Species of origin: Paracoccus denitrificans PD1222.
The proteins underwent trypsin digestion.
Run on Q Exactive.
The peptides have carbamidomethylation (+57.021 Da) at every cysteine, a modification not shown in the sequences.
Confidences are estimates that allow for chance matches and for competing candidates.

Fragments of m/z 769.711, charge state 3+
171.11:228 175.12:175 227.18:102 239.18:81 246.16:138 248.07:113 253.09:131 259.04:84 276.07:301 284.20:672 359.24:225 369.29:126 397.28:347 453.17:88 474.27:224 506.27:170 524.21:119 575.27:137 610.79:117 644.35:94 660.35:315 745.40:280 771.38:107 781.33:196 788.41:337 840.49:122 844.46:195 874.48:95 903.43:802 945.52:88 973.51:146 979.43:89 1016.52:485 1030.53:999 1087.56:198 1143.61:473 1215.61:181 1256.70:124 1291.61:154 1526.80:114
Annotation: 903.43 [y7] | 1016.52 [y8] | 788.41 [y6] | 660.35 [y5] | 276.07 [b2] | 359.24 [y3] | 474.27 [y4] | 1087.56 [y9] | 781.33 [b7] | 1215.61 [y11] | 175.12 [y1] | 506.27 [PTVHA internal] | 1291.61 [b13] | 246.16 [y2] | 575.27 [b11++] | 610.79 [b12++] | 1526.80 [y14] | 248.07 [a2] | 771.38 [y6-NH3] | 979.43 [b9]
Call: DCPTVHAPTIGAAIDQWDIAR [99%]
PTMs: only the fixed ones
Chemical formula: C100H155N29O32S
Share of listed intensity explained: 50%
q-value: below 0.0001
Species: Paracoccus denitrificans
Order taken from the database: D1-C2, P3-A7, P8-T9
Looks chimeric with: AVLLLGEVTNGALNR [z=2] - 171.11 [b2] | 284.20 [b3] | 397.28 [b4] | 644.35 [y6] | 745.40 [y7] | 844.46 [y8] | 973.51 [y9] | 1030.53 [y10] | 1143.61 [y11] | 1256.70 [y12]